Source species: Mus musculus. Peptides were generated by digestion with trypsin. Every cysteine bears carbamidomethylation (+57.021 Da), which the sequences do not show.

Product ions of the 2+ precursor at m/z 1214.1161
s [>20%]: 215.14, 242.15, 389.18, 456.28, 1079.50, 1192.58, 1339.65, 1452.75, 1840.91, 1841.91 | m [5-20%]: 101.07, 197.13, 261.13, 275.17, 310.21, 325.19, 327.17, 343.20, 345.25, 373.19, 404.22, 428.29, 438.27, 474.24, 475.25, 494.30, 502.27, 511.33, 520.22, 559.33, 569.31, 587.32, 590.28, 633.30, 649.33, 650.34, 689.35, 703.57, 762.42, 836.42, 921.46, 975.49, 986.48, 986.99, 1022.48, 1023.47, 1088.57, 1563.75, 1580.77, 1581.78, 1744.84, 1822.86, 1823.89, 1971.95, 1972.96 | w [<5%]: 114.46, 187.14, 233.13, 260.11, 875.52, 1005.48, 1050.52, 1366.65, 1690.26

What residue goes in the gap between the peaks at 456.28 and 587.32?
A difference of 131.04 is observed; it matches methionine (M), residue mass 131.04.

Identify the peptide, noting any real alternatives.
LTLQMPYQLFIGGEFVDAEGAK 0.99

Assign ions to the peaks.
101.07 immonium Q, 187.14 a2, 197.13 b2-H2O, 215.14 b2, 233.13 int(PY-CO), 242.15 int(LQ), 260.11 int(QM), 261.13 int(PY), 275.17 y3, 310.21 b3-H2O, 343.20 int(TLQ), 373.19 int(LQM), 389.18 int(PYQ), 404.22 y4, 438.27 b4-H2O, 456.28 b4, 474.24 int(TLQM), 475.25 y5, 502.27 int(PYQL), 520.22 int(QMPY), 559.33 a5, 569.31 b5-H2O, 587.32 b5, 590.28 y6, 689.35 y7, 762.42 int(PYQLFI), 836.42 y8, 975.49 b8, 986.48 y18 2+, 1022.48 y10, 1050.52 y19 2+, 1079.50 y11, 1088.57 b9, 1192.58 y12, 1339.65 y13, 1452.75 y14, 1563.75 y15-NH3, 1580.77 y15, 1581.78 y15 iso1, 1823.89 y17-NH3, 1840.91 y17, 1841.91 y17 iso1, 1971.95 y18, 1972.96 y18 iso1

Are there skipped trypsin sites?
None.

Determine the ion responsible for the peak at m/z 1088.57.
That's b9 at m/z 1088.57, in other words the first 9 residues (LTLQMPYQL), charge 1+.

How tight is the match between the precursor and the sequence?
From the calculated m/z, 1214.1169, an error of -0.6 ppm follows.